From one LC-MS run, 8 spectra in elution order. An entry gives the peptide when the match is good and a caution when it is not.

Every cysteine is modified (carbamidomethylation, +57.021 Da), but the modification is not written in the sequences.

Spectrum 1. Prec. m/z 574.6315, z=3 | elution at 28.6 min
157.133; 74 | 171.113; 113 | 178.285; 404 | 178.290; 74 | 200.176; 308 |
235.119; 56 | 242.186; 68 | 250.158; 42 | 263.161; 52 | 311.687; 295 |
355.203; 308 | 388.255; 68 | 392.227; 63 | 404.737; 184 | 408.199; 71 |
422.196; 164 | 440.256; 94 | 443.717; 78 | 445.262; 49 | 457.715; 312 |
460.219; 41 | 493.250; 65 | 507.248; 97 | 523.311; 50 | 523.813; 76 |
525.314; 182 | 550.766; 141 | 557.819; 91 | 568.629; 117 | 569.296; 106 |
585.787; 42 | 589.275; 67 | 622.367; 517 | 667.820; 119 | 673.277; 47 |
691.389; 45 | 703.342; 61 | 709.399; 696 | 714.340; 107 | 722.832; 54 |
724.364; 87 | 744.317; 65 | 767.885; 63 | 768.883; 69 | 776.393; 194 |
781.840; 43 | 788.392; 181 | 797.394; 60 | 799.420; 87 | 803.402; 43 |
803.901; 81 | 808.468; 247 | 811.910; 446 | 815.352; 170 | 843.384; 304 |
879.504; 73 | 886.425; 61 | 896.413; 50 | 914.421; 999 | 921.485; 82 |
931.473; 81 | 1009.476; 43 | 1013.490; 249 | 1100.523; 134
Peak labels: 388.26 [y3 +LQK], 525.31 [y4 +H], 263.16 [y4++], 622.37 [y5 +P], 311.69 [y5++], 709.40 [y6 +S], 355.20 [y6++], 808.47 [y7 +V], 404.74 [y7++], 879.50 [y8 +A], 440.26 [y8++], 569.30 [y10++ +EE], 776.39 [y13++ +ERE], 811.91 [y14++ +A], 171.11 [b2 +VA], 714.34 [b6], 843.38 [b7 +E], 422.20 [b7++], 914.42 [b8 +A], 457.72 [b8++], 1013.49 [b9 +V], 507.25 [b9++], 1100.52 [b10 +S], 550.77 [b10++], 667.82 [b12++ +PH], 724.36 [b13++ +L], 788.39 [b14++ +Q], 691.39 [y6-H2O], 767.89 [y13-NH3++], 803.40 [y14-NH3++], 896.41 [b8-H2O], 886.43 [a8], 568.63 [parent-H2O+++], 235.12 [PH internal], 803.90 [y14-NH3++ iso1]
First choice: VAEREEEAVSPHLQK (almost certain)

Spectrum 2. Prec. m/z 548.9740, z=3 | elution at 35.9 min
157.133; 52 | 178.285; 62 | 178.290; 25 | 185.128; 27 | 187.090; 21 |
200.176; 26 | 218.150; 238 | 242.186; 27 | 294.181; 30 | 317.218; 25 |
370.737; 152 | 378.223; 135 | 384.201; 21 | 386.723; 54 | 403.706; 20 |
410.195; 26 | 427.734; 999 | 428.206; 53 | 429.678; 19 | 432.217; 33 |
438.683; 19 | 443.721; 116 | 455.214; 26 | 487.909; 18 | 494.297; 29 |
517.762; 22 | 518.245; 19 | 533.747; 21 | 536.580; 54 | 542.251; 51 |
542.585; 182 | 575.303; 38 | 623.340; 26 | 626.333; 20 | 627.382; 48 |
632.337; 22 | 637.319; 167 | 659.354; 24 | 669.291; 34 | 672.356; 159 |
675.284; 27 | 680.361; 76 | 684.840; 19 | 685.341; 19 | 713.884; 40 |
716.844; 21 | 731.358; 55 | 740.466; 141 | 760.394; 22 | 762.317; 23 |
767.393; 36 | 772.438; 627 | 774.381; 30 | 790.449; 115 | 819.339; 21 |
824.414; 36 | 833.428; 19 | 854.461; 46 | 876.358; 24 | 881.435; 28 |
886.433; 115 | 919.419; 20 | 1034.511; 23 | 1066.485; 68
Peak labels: none
First choice: none found

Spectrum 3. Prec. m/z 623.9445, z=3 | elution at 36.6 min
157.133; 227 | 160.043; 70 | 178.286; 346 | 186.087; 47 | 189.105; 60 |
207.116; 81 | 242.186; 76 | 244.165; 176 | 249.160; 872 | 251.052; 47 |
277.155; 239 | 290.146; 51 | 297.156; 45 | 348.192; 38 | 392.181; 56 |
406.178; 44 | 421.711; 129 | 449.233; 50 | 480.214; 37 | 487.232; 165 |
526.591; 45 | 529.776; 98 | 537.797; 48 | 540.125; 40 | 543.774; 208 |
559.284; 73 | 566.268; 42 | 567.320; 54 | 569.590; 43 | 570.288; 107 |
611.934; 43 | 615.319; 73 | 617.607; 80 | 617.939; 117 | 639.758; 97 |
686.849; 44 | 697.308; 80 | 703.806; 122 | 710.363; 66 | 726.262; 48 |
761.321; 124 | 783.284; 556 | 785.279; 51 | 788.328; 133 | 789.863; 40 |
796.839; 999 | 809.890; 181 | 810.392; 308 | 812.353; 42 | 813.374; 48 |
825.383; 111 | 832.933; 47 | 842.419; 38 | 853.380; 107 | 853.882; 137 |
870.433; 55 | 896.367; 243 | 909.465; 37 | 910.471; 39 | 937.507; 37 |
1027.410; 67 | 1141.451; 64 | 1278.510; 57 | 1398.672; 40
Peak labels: none
First choice: unknown

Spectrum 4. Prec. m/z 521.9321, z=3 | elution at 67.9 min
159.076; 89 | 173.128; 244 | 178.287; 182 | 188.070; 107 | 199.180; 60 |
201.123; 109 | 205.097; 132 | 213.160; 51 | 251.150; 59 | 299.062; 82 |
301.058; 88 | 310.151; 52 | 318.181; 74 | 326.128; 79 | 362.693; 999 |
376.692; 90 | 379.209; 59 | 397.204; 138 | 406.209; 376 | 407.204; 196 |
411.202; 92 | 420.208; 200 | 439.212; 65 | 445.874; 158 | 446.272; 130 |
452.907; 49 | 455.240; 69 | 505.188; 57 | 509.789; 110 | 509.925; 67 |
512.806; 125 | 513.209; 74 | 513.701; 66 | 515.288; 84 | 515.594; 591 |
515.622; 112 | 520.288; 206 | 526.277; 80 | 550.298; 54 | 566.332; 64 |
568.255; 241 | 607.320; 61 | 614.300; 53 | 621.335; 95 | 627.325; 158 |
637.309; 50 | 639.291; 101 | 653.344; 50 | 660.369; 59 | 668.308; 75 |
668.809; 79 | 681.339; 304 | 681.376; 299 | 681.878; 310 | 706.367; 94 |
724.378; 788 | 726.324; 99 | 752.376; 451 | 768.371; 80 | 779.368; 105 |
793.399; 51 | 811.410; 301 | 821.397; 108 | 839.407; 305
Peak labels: none
First choice: no confident match

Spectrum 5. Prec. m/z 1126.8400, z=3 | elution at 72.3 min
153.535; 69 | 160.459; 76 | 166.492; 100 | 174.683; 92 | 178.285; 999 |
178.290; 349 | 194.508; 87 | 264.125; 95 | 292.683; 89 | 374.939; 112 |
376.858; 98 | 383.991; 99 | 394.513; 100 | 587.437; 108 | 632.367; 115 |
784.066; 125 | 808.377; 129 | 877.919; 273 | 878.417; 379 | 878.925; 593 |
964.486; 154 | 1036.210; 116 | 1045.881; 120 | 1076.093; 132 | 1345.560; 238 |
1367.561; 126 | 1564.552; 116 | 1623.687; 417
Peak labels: none
First choice: not identified

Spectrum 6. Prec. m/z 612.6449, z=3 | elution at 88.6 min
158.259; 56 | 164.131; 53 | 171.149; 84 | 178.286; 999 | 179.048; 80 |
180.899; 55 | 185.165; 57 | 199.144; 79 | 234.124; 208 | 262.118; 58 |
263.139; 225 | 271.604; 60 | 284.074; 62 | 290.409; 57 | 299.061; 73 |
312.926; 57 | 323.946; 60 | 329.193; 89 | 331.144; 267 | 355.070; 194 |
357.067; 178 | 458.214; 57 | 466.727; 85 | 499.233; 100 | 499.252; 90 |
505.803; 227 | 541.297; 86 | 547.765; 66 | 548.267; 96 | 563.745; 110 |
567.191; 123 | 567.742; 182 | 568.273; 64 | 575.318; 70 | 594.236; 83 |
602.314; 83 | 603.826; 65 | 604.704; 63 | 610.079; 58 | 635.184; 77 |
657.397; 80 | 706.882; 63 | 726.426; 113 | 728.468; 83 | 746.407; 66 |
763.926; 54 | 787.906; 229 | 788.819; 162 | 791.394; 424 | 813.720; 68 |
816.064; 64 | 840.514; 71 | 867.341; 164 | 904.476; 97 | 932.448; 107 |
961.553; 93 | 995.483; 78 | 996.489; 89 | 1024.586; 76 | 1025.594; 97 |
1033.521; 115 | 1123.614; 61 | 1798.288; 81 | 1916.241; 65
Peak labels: 575.32 [y4], 791.39 [y6 +TD], 904.48 [y7 +I], 1033.52 [y8 +E], 787.91 [y13++], 262.12 [b2 +NF], 932.45 [b8], 466.73 [b8++], 458.21 [b8-NH3++], 234.12 [a2]
First choice: NFDKGLQEITDWIEK (highly likely)

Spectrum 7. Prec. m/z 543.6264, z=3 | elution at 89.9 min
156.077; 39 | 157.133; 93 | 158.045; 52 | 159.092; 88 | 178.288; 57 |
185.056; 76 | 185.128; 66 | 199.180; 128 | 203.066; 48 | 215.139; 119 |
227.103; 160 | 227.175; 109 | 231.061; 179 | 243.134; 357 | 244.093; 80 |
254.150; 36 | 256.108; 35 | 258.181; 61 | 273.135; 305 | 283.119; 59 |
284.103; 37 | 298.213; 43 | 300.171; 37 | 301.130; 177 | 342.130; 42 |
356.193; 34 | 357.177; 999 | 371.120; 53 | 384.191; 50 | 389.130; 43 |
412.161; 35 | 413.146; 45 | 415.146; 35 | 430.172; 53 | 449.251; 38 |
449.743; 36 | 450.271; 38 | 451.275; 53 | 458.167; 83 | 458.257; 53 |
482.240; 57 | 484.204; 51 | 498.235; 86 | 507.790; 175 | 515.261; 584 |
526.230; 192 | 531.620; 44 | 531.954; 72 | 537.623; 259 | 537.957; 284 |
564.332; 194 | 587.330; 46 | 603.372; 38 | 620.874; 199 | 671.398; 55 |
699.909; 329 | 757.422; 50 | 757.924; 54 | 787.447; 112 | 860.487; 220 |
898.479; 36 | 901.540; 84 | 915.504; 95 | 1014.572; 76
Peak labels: none
First choice: unidentified

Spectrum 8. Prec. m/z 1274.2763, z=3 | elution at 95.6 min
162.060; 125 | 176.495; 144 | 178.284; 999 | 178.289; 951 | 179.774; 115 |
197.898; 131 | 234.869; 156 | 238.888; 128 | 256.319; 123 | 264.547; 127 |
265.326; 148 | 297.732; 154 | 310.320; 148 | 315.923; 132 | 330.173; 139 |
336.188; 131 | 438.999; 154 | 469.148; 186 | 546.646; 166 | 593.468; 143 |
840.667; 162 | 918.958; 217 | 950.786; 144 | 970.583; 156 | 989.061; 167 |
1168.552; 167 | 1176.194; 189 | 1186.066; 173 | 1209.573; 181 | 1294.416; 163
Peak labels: none
First choice: no peptide assigned

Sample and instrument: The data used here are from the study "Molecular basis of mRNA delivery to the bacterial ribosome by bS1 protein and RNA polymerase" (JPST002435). Sample origin: Escherichia coli. Recorded for this sample: fraction: peptide SEC fraction 11. The peptides come from proteins digested with trypsin. Acquired on Orbitrap Fusion Lumos.